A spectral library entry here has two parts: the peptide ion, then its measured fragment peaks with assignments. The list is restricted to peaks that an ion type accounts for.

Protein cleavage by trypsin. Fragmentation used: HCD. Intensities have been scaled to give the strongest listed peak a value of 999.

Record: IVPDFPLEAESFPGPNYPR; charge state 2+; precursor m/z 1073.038
175.1185:98 y(1)|183.1499:138 internal PL-CO|185.0931:100 internal PD-CO|185.1656:111 a(2)|197.1289:110 internal VP
211.1433:156 internal PL|212.1022:82 internal PN|213.0868:587 internal PD|213.1617:84 b(2)|272.1733:82 y(2)
340.1884:164 internal PLE|360.1562:491 internal PDF|411.2236:135 internal PLEA|473.2374:120 internal DFPL|540.2650:138 internal PLEAE
703.3610:117 y(6)|800.4067:999 y(7)|947.4740:190 y(8)|1034.5048:369 y(9)|1163.5508:266 y(10)
1234.5914:492 y(11)|1363.6237:295 y(12)|1476.7224:145 y(13)|1573.7727:772 y(14)|1720.8267:149 y(15)
Confidence: 0.99

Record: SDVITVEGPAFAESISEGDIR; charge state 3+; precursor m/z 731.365
158.0927:63 y(1)-NH3|175.1192:252 y(1)|203.0665:156 b(2)|226.1184:109 internal GPA|271.1769:73 y(2)-NH3
274.1403:79 a(3)|286.1410:62 internal VEG|288.2032:999 y(2)|302.1346:539 b(3)|316.1652:67 internal PAF
401.2066:52 internal AESI|415.2191:93 b(4)|460.2539:229 y(4)|498.2590:141 b(5)-H2O|516.2665:89 b(5)
589.2960:216 y(5)|597.3279:116 b(6)-H2O|676.3266:984 y(6)|789.4167:252 y(7)|876.4431:497 y(8)
987.4750:69 y(9)-H2O|1005.4841:344 y(9)|1076.5240:405 y(10)|1294.6249:52 y(12)|1391.6757:56 y(13)
1448.6985:56 y(14)
Confidence: 0.99